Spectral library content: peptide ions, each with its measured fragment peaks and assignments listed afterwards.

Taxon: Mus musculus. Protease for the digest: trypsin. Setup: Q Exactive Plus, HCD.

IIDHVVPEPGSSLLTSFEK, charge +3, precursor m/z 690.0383
147.1123[14] "y1"
155.0809[19] "internal PG"
173.0913[5]
173.1274[10] "internal SL-CO"
175.1185[10]
183.1485[10]
187.1435[6] "internal LT-CO"
197.1273[8] "internal VP"
199.1071[12] "internal PE-CO"
199.1800[9] "a2"
201.1226[9] "internal SL"
211.1439[7]
215.1384[16] "internal LT"
224.1021[7] "internal PGS-H2O"
227.1016[22] "internal PE"
229.1169[6] "internal ID"
242.1126[15] "internal PGS"
253.0923[8] "internal DH"
258.1444[11] "y2-H2O"
276.1539[7] "y2"
293.1234[11]
311.1341[9]
340.1483[8]
352.1604[9] "internal DHV"
358.1627[7]
423.2241[13] "y3"
424.2203[6]
451.2281[7] "internal DHVV"
465.2492[7]
479.2609[24] "b4"
510.2545[21] "y4"
550.3365[19] "a5"
564.3112[13]
574.2991[12] "y11-H2O²⁺"
575.2836[5]
578.3288[61] "b5"
583.3070[26] "y11²⁺"
584.2976[5]
611.3011[42] "y5"
617.3321[6]
649.3998[6] "a6"
677.3972[100] "b6"
724.3861[48] "y6"
768.4389[9]
816.4073[6]
837.4711[16] "y7"
839.4704[18]
860.3830[7]
861.3890[8]
868.9235[5]
877.9282[6]
878.4330[7]
903.4905[51] "b8"
910.5085[28]
924.5043[18] "y8"
934.4739[8]
974.4738[6]
1011.5321[18] "y9"
1050.5383[6] "y10-H2O"
1068.5510[30] "y10"
1138.6138[14]
1147.5981[6] "y11-H2O"
1165.6061[26] "y11"
1213.6254[8] "b12-H2O"
Probability correct: 0.99